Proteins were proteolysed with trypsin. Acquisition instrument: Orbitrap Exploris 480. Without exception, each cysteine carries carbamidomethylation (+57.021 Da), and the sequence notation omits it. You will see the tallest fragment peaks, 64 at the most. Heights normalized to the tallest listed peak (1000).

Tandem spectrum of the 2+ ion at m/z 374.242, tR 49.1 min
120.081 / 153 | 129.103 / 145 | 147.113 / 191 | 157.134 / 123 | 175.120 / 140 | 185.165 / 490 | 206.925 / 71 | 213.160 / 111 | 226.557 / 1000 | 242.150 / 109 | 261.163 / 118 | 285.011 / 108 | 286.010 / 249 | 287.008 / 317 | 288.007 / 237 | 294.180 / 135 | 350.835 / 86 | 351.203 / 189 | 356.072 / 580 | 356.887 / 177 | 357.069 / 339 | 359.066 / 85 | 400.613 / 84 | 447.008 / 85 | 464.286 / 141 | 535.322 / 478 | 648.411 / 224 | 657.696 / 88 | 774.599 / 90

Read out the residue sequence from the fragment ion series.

With m/z 374.242 and charge 2+, the precursor has a neutral mass of 746.469 Da.

y-ion series, C-terminus onward, starting at 19.018 (water plus a proton):
y1 147.113: +128.095 = K
y2 294.180: +147.067 = F
y3 351.203: +57.023 = G
y4 464.286: +113.083 = L/I
y5 535.322: +71.036 = A
y6 648.411: +113.089 = L/I
Whole peptide (MH+) minus the last y ion: 99.07 = V

It matches VLAIGFK, which is 746.469 Da by calculation. The mass differences alone cannot distinguish L from I.

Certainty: firm, 99%
Identified fragments: 120.081 [Imm-F] | 129.103 [y1-H2O+] | 147.113 [y1+] | 185.165 [a2+] | 213.160 [b2+] | 242.150 [int. AIG] | 294.180 [y2+] | 351.203 [y3+] | 464.286 [y4+] | 535.322 [y5+] | 648.411 [y6+]